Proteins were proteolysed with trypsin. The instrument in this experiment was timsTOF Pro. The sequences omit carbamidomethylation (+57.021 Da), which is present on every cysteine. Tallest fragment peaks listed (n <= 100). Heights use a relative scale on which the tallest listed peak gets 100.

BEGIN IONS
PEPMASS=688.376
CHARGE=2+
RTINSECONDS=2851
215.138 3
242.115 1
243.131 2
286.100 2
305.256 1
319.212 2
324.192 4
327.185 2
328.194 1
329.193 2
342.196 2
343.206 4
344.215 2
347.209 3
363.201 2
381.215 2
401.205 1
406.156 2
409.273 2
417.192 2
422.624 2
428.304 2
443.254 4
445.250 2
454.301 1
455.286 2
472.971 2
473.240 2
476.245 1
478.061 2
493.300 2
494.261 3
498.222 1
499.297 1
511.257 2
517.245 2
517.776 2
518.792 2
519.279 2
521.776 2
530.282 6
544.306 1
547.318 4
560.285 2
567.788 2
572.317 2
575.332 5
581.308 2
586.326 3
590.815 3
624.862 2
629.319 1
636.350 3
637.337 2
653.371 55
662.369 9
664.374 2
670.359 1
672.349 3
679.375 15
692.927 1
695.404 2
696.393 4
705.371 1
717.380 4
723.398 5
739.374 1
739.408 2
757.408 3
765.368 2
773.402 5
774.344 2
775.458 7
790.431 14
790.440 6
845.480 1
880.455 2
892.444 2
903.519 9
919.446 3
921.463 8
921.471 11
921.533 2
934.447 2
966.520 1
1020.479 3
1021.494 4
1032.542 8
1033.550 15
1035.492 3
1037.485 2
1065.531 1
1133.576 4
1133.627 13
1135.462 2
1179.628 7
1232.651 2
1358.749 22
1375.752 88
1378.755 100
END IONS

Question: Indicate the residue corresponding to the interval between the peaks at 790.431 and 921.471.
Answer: The spacing comes out at 131.040. That corresponds to methionine (M), residue mass 131.040.

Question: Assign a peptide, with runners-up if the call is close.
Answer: EIVIMHPGPINR (confidence 0.99)

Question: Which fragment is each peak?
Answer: 499.297 [y4] | 653.371 [y6] | 327.185 [y6++] | 790.431 [y7] | 921.471 [y8] | 517.776 [y9++] | 1133.627 [y10] | 243.131 [b2] | 342.196 [b3] | 455.286 [b4] | 586.326 [b5] | 723.398 [b6] | 544.306 [b10++] | 636.350 [y6-NH3] | 773.402 [y7-NH3] | 324.192 [b3-H2O] | 705.371 [b6-H2O] | 215.138 [a2] | 679.375 [precursor-H2O++] | 1375.752 [precursor]

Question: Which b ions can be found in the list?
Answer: b2, b3, b4, b5, b6 and b10.

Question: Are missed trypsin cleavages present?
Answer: There are none.

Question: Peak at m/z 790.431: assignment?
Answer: Peak at m/z 790.431, assigned y7: the last 7 residues (HPGPINR), charge 1+.

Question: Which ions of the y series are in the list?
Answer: y4, y6, y7, y8, y9 and y10.